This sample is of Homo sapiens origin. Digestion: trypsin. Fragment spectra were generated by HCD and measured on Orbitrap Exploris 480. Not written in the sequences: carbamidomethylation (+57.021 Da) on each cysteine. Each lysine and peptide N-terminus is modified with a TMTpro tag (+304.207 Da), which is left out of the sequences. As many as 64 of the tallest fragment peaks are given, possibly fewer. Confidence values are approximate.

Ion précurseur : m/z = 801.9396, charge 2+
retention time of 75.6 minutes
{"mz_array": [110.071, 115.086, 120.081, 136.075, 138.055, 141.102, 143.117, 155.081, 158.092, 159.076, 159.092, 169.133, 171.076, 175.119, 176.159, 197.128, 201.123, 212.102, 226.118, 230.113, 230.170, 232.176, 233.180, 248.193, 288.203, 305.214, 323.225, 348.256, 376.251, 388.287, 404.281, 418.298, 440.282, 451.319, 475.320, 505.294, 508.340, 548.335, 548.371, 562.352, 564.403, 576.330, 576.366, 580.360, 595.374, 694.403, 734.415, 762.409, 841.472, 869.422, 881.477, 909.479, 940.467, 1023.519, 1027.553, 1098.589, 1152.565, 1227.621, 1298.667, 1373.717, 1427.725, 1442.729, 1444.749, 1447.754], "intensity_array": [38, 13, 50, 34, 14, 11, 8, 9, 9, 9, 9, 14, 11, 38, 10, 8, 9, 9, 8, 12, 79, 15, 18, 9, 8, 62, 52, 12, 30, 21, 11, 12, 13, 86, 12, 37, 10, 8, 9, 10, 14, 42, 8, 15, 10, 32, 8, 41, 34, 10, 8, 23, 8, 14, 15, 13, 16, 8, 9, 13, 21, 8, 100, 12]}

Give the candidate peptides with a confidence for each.
AEAWFNEK
Reliability: confident
Also possible: none found

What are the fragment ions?
451.319 y1 | 580.360 y2 | 694.403 y3 | 841.472 y4 | 1027.553 y5 | 1098.589 y6 | 1227.621 y7 | 376.251 b1 | 505.294 b2 | 576.330 b3 | 762.409 b4 | 909.479 b5 | 1023.519 b6 | 1152.565 b7 | 562.352 y2-H2O | 348.256 a1 | 548.335 a3 | 734.415 a4 | 881.477 a5 | 120.081 F immonium | 159.092 W immonium | 305.214 intact tag